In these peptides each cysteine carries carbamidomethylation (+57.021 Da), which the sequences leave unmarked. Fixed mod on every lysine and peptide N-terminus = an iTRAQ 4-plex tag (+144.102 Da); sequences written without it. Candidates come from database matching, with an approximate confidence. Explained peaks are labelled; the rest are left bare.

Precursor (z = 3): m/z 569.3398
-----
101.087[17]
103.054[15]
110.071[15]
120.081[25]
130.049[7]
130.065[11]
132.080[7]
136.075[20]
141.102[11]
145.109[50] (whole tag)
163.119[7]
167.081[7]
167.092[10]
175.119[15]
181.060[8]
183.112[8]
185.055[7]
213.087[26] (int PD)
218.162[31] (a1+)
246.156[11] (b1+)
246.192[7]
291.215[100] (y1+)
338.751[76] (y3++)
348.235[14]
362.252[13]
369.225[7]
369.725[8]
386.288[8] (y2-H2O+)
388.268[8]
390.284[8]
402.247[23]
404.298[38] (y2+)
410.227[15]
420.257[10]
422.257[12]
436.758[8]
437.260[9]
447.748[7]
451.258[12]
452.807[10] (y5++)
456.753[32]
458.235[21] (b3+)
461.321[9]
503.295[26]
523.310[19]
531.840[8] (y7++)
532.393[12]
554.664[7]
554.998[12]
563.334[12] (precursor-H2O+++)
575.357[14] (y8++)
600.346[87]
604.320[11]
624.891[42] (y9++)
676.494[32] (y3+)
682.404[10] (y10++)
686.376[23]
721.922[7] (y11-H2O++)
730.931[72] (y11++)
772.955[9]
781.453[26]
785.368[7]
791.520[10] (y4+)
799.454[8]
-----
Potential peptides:
- TPDVSSALDKLK [confident, 99%]
Molecular formula: C67[13C]9H132N17[15N]3O23
Calculated monoisotopic mass: 1704.9987 Da
Cleavages seen: 10 of 11
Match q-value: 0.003
Protein's organism: Homo sapiens
Measured neutral mass: 1704.998 Da
Order not shown by the fragments: S6-A7

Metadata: The analysed material came from Homo sapiens. Sample conditions: material: brain vessel tissue; groups in itraq mix: control and three intracranial aneurysm subgroups (pooled). The digest was prepared with trypsin. Acquisition details: instrument LTQ Orbitrap, fragmentation HCD.